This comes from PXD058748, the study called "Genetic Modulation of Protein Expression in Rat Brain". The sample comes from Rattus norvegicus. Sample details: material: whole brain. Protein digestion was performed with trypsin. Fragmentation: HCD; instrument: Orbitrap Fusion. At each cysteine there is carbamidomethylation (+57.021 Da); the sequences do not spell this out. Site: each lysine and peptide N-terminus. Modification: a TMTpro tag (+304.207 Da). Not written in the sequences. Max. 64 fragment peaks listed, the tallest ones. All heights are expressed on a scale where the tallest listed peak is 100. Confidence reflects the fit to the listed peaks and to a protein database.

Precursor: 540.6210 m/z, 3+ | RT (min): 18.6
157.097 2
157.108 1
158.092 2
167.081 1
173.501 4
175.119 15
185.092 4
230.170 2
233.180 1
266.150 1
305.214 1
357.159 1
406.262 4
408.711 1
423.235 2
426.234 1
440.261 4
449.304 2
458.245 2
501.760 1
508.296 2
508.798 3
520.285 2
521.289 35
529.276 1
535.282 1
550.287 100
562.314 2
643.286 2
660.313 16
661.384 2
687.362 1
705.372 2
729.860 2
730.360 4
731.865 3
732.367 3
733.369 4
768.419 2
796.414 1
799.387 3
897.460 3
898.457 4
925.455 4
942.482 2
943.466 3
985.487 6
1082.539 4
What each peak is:
mz,ion
175.119,y1 +R
660.313,y5
408.711,y6 2+ +R
458.245,y7 2+ +V
501.760,y8 2+ +S
550.287,y9 2+ +P
406.262,b1 +T
521.289,b2 +D
705.372,b4 +PS
157.108,y1-H2O
158.092,y1-NH3
643.286,y5-NH3
799.387,y6-NH3
898.457,y7-NH3
985.487,y8-NH3
1082.539,y9-NH3
687.362,b4-H2O
157.097,int. PS-CO
167.081,int. PS-H2O
185.092,int. PS
357.159,int. PMQ
440.261,int. PSVR
305.214,intact tag
Rank 1: TDPSVRPMQER, 99%
PTMs: only the fixed ones | Elemental formula: C61[13C]7H115N19[15N]2O22S | Share of listed intensity explained: 79% | Backbone bonds with an ion: 7 of 10 | Residues the ladder does not order: P7-E10